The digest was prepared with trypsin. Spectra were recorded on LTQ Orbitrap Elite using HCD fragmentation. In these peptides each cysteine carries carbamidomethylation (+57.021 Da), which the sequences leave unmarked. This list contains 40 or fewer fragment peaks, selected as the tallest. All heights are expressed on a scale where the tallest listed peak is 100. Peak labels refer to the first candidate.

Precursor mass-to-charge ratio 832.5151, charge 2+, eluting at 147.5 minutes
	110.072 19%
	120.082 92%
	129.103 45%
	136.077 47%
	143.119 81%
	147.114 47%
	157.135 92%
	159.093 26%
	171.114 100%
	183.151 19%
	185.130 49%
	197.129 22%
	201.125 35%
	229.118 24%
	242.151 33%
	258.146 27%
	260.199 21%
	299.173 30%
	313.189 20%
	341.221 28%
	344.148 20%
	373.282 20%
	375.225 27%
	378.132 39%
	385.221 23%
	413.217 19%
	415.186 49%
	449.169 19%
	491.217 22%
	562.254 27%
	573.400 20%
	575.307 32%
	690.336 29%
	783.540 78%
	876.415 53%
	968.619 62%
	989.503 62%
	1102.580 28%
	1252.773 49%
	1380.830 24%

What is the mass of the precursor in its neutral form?
M = (m/z − 1.00728) × 2 = 1663.016 Da.

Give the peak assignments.
147.114 (y1), 260.199 (y2), 373.282 (y3), 573.400 (y5), 783.540 (y7), 968.619 (y9), 1252.773 (y13), 1380.830 (y15), 171.114 (b2), 341.221 (b4), 129.103 (y1-H2O), 143.119 (a2), 242.151 (internal LGA), 299.173 (internal IGQ)

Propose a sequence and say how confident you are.
AVLGAGGGIGQPLSLLLK 0.99

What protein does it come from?
Malate dehydrogenase (MDH1-1, Q5AMP4), residues 21 to 38.

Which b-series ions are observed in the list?
b2 and b4.

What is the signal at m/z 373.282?
Identity of m/z 373.282: y3 - the last 3 residues (LLK), charge 1+.